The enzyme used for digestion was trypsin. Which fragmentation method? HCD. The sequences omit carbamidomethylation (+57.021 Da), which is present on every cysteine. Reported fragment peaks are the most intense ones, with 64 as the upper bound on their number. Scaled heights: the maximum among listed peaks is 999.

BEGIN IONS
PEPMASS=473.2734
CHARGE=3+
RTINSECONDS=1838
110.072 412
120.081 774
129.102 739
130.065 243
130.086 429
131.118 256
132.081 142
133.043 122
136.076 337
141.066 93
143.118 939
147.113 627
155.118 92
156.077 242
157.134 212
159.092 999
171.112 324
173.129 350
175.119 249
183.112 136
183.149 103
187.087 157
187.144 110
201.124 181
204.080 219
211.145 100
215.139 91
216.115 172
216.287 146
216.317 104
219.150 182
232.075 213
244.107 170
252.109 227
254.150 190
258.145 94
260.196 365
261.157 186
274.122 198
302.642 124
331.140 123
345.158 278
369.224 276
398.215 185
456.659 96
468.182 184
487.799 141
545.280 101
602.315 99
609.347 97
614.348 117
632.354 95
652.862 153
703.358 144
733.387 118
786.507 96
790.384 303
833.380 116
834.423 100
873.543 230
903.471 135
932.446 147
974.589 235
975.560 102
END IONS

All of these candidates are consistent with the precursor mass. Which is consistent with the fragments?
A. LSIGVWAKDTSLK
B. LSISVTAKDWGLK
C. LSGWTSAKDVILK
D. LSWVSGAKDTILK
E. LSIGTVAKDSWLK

Option C.

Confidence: very strong, 99%
Fragment assignments:
159.09,W immonium
129.10,y1-H2O
147.11,y1
130.09,y1-NH3
260.20,y2
173.13,a2
345.16,internal GWT
974.59,y9
873.54,y8
201.12,b2
652.86,y12^2
487.80,y9^2
183.11,b2-H2O
331.14,internal SGW
187.14,y3^2
545.28,b5
609.35,y11^2
786.51,y7
258.15,b3